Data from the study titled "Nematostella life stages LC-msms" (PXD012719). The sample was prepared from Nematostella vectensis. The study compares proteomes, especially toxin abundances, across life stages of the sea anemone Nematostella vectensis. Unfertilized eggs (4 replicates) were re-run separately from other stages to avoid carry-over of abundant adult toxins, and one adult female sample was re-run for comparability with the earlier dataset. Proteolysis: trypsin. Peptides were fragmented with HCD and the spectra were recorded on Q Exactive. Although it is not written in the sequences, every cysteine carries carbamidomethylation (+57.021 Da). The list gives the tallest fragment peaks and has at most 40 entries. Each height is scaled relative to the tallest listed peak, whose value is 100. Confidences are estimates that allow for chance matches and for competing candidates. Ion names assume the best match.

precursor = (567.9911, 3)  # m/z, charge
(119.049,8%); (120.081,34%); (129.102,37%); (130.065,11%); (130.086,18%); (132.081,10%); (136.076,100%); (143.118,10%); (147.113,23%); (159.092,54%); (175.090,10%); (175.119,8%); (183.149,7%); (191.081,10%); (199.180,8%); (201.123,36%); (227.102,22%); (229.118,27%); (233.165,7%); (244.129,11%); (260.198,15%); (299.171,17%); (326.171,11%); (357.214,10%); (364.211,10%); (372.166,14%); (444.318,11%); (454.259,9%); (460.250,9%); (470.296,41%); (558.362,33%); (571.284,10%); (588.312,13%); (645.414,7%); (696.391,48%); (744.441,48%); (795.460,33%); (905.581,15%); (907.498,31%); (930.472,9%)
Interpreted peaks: y1 +K 147.113, y2 +I 260.198, y4 +AL 444.318, y5 +N 558.362, y6 +W 744.441, y7 +Y 907.498, y7^2+ 454.259, b2 +KD 244.129, b3 +I 357.214, b4 +L 470.296, b6 +PE 696.391, b7 +V 795.460, y1-18 129.102, y1-17 130.086, y6-17^2+ 364.211, b2-17 227.102, int DI-28 201.123, int DI 229.118, int NAL 299.171, int PEV 326.171, int WNA 372.166, imm(Y) 136.076, imm(W) 159.092
Top candidate: KDILPEVYWNALIK
Match confidence: 99%
PTMs: none; Formula: C82H128N18O21; Calculated mass: 1700.9501 Da; Error: +0.8 ppm; Intensity explained: 78%; Species: Nematostella vectensis; Neutral mass: 1700.951 Da; Order not shown by the fragments: K1-D2, P5-E6, A11-L12